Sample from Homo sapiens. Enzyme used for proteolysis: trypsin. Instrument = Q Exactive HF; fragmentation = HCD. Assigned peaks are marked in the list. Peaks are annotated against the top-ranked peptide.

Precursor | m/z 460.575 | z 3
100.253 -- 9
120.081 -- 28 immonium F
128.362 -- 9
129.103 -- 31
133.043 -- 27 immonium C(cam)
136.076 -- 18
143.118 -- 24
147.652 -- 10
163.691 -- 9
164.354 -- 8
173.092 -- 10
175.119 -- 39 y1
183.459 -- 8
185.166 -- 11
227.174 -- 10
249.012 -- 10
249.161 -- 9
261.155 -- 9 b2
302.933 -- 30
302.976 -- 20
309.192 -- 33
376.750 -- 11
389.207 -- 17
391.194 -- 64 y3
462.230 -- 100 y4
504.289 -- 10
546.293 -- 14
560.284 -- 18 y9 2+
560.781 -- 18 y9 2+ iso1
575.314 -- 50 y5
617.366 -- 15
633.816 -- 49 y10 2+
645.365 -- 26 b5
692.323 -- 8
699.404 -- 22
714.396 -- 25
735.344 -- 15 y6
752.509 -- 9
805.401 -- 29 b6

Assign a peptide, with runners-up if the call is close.
LFREVC[+57.0215]LASER
P(correct): 0.99

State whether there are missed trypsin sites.
n = 1; after R3.